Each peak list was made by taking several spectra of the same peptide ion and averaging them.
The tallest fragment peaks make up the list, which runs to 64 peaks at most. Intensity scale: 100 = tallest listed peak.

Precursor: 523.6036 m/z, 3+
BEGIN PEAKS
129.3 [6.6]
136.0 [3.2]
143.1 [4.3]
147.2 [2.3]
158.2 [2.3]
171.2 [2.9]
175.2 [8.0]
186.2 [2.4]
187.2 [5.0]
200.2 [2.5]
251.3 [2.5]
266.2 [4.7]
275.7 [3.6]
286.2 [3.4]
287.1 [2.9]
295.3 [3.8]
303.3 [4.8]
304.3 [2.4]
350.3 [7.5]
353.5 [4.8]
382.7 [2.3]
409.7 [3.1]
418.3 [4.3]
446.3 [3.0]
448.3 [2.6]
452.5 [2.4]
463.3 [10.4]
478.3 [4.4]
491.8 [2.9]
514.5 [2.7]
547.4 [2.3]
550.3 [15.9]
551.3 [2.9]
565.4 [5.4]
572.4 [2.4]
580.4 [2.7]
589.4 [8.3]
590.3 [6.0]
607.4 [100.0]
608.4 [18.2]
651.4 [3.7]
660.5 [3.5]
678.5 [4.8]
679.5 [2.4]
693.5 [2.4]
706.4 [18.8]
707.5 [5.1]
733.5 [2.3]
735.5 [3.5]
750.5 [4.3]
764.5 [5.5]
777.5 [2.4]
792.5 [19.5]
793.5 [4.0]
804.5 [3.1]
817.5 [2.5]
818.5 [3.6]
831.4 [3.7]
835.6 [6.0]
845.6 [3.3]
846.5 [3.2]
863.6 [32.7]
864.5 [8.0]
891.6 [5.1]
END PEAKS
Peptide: VLHQSLGGAVGSC(cam)QR (very strong)
Cleavages seen: 11 of 14 | Order taken from the database: V1-H3
Matched peaks: y1-NH3 (158.2), y1 (175.2), y2 (303.3), b3 (350.3), y3 (463.3), b4 (478.3), b5-H2O (547.4), y4 (550.3), y4 M+1 (551.3), b5 (565.4), y5-H2O (589.4), y5 (607.4), y5 M+1 (608.4), b6-H2O (660.5), b6 (678.5), b6 M+1 (679.5), y6 (706.4), y6 M+1 (707.5), y7 (777.5), b8 (792.5), b8 M+1 (793.5), b9-H2O (845.6), b9 (863.6), b9 M+1 (864.5), y9 (891.6)

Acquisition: Taxonomy: Zea mays. Fragmentation was done with HCD. The fragment scans are low resolution (about ±0.5 m/z).